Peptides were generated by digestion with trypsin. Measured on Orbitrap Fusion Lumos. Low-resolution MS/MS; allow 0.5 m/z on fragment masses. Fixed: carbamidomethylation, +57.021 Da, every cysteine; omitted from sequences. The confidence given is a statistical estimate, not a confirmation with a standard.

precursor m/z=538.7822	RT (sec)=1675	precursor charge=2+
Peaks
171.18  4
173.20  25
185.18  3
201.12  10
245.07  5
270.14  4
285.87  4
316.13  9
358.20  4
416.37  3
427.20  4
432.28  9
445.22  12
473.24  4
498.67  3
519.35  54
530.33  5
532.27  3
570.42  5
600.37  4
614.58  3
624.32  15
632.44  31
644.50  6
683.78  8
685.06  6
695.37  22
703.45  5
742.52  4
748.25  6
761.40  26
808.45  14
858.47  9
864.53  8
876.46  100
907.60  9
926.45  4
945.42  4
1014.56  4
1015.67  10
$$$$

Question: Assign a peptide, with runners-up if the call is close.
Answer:
- SLDEISAVSR, probability 0.99

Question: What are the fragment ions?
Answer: 876.46 -> y8, 519.35 -> y5, 632.44 -> y6, 761.40 -> y7, 173.20 -> a2, 445.22 -> b4, 201.12 -> b2, 316.13 -> b3, 858.47 -> y8-H2O, 432.28 -> y4, 245.07 -> y2-NH3, 427.20 -> b4-H2O

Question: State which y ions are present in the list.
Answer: y4, y5, y6, y7 and y8.

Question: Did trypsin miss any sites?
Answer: No.